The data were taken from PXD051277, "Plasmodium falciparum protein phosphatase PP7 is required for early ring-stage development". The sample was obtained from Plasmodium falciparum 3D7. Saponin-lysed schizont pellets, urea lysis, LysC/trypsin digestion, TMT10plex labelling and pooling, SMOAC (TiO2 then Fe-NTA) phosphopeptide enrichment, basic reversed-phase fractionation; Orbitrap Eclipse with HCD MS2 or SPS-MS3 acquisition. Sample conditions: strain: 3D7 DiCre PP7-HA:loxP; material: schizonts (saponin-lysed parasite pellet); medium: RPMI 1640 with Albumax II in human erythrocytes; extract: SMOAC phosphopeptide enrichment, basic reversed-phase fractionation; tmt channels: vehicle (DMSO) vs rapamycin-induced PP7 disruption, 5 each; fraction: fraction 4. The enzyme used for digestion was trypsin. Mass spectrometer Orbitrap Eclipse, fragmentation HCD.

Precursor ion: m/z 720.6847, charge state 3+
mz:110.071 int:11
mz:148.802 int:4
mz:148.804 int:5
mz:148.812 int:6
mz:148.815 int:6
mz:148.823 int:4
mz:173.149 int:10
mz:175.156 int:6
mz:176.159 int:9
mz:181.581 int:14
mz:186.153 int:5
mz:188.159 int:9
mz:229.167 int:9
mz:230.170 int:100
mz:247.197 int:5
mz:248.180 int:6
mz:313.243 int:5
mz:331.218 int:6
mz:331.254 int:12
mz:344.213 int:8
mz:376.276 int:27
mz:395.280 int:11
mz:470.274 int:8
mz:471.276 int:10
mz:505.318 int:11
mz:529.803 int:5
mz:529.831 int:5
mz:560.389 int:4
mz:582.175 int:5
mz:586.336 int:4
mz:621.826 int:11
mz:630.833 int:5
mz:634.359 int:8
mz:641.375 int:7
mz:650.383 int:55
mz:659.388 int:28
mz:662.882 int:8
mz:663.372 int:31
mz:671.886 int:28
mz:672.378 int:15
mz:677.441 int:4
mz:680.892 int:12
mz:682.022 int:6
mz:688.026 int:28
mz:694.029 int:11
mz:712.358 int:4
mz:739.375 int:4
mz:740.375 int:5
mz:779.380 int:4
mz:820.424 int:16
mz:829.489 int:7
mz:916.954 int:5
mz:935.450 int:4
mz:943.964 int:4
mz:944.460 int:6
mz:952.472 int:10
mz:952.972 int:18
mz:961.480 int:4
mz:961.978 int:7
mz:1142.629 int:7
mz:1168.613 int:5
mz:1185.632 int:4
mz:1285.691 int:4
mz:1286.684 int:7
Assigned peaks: 376.28 y1, 505.32 y2, 634.36 y3, 820.42 y5, 935.45 y6, 344.21 b1, 529.80 b5++, 621.83 b7-H3PO4++, 779.38 b10-H3PO4++, 688.03 p-H3PO4+++, 230.17 tag ion
Candidates, best first:
1. (+229.16)-NNK(+229.16)NES(+79.97)DGEEEK(+229.16) (prob. 99%)
Modifications: a TMT 6/10/11-plex tag on the N-terminus, a TMT 6/10/11-plex tag on K3, phosphorylation on S6 and a TMT 6/10/11-plex tag on K12; Chemical formula: C77[13C]12H146N20[15N]3O36P; Mass error: -1.4 ppm; Intensity explained: 31%; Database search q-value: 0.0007; Protein match: Copper-transporting ATPase (PF3D7_0904900, Q8I3A0); Location: 849-860; Neutral mass: 2159.032 Da